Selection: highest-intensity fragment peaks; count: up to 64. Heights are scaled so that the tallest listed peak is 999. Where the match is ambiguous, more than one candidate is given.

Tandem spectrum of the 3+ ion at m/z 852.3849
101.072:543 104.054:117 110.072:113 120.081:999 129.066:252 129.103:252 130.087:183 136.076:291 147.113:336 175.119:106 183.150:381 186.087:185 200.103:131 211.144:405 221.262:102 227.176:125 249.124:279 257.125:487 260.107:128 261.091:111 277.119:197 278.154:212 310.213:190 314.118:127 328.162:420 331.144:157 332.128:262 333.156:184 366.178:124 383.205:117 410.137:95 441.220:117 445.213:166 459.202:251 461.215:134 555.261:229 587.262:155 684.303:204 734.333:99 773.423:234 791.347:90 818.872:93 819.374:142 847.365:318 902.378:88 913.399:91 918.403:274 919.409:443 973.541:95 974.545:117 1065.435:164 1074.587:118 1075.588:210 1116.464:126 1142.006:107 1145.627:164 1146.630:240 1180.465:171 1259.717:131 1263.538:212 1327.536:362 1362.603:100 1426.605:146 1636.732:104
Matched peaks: 147.113 [y1], 278.154 [y2], 441.220 [y3], 555.261 [y4], 684.303 [y5], 847.365 [y6], 918.403 [y7], 1065.435 [y8], 1180.465 [y9], 1327.536 [y10], 1426.605 [y11], 1636.732 [y13], 818.872 [y13++], 129.066 [b2], 257.125 [b3], 328.162 [b4], 459.202 [b5], 587.262 [b6], 734.333 [b7], 791.347 [b8], 919.409 [b9], 129.103 [y1-H2O], 130.087 [y1-NH3], 1116.464 [y9-CH4SO], 1263.538 [y10-CH4SO], 1362.603 [y11-CH4SO], 902.378 [b9-NH3], 101.072 [a2], 183.150 [int. PL-CO], 186.087 [int. GQ], 200.103 [int. AQ], 211.144 [int. PL], 260.107 [int. MQ], 310.213 [int. PLV], 331.144 [int. QAM], 333.156 [int. QFG], 410.137 [int. FDM[Oxidation]], 461.215 [int. QFGQ], 104.054 [immonium M], 120.081 [immonium F], 136.076 [immonium Y], 819.374 [y13++ isotope]
Proposed peptides:
- GAQAMQFGQPLVFDM[Oxidation]AYENYMK: 99%
PTMs: oxidation on M15
Mass error: -0.1 ppm
Share of listed intensity explained: 75%
Cleavages seen: 19 of 21
Probable co-eluting peptide: EMALLATSLPEGIMVK/2 at m/z 851.96, with 261.091 [b2], 332.128 [b3], 445.213 [b4], 773.423 [y7], 973.541 [y9], 1074.587 [y10], 1145.627 [y11]

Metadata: Species sampled: Homo sapiens. Conditions of this sample: material: bladder tissue; method: LC-MS/MS, Q Exactive HF. Proteins were cut into peptides with trypsin. Fragmentation mode: HCD.